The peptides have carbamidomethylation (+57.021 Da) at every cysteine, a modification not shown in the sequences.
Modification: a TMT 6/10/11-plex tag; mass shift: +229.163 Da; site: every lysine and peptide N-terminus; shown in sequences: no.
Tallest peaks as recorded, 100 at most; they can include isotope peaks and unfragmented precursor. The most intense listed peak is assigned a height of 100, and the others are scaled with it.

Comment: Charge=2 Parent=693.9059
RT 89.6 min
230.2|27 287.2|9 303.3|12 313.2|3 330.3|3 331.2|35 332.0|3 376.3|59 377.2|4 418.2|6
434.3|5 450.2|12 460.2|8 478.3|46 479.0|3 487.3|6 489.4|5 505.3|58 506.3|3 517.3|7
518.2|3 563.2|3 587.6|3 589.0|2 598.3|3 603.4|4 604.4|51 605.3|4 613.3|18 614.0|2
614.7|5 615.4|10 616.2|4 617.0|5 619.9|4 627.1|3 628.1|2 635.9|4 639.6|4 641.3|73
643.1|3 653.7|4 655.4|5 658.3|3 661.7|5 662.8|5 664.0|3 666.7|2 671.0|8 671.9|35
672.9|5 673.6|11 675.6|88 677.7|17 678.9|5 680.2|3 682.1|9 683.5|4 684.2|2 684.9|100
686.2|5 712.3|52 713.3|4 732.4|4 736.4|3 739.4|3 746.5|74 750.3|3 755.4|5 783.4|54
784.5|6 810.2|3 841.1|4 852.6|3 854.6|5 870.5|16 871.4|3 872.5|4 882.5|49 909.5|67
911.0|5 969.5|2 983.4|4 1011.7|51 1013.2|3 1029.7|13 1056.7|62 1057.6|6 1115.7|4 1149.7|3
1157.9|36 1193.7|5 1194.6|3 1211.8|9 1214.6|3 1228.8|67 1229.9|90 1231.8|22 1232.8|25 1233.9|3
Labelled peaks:
  376.3 y1
  505.3 y2
  604.4 y3
  675.6 y4
  746.5 y5
  909.5 y6
  1056.7 y7
  331.2 b1
  478.3 b2
  641.3 b3
  712.3 b4
  783.4 b5
  882.5 b6
  487.3 y2-H2O
  460.2 b2-H2O
  303.3 a1
  450.2 a2
  613.3 a3
  755.4 a5
  684.9 precursor-H2O^2+
  377.2 y1 13C
  506.3 y2 13C
  605.3 y3 13C
  713.3 b4 13C
  784.5 b5 13C
  1057.6 y7 13C
Best candidate: TFYAAVEK
Conf.: confident, 99%
PTMs: only the fixed ones
Calculated mass: 1385.7960 Da
Error: +0.9 ppm
Share of listed intensity explained: 59%
Bond coverage: 7 of 7
Species: Paratrimastix pyriformis
Observed mass: 1385.797 Da
Order not fixed by the main ion series: none

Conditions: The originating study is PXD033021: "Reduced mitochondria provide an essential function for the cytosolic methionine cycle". Organism of origin: Paratrimastix pyriformis. Sample details: material: cells; tmt channels: differential centrifugation subcellular fractions (LOPIT). Enzyme used for proteolysis: trypsin. Note that the data were acquired on Orbitrap Fusion with CID fragmentation. MS2 resolution: low (0.5 m/z tolerance).